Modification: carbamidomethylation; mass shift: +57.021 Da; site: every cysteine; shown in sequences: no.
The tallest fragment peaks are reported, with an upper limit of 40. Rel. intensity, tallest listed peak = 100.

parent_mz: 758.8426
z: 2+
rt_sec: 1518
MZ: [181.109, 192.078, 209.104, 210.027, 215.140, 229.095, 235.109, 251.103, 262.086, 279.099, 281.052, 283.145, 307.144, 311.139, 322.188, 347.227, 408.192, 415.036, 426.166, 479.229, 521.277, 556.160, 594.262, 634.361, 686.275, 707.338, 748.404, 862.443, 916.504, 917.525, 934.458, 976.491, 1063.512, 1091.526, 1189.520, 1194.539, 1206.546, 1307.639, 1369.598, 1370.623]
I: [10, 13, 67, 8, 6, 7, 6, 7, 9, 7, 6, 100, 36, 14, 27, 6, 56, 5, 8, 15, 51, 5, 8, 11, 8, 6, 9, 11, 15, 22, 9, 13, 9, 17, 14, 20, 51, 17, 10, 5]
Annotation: 307.144 is y2 +CK, 408.192 is y3 +T, 521.277 is y4 +L, 634.361 is y5 +I, 748.404 is y6 +N, 862.443 is y7 +N, 976.491 is y8 +N, 1091.526 is y9 +D, 1206.546 is y10 +D, 1369.598 is y11 +Y, 311.139 is b2 +FY, 426.166 is b3 +D, 1189.520 is y10-NH3, 283.145 is a2, 215.140 is internal LT, 229.095 is internal NN, 251.103 is internal YD-CO, 262.086 is internal TC, 279.099 is internal YD
Ranking:
1. FYDDNNNILTCK	0.99
Modifications: only the fixed ones
Chemical formula: C65H97N17O23S
Monoisotopic mass: 1515.6664 Da
Intensity explained: 60%
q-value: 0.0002
Observed mass: 1515.671 Da
Residues whose order the peaks leave open: C11-K12

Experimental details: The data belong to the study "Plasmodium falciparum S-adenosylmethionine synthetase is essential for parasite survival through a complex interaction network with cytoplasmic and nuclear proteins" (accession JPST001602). Experimental condition: organism: Plasmodium falciparum; strain: NF54; extract: streptavidin pull-down of biotinylated proteins; method: nanoLC-MS/MS Orbitrap Exploris 480 DDA positive mode. Peptides were generated by digestion with trypsin. These are HCD spectra.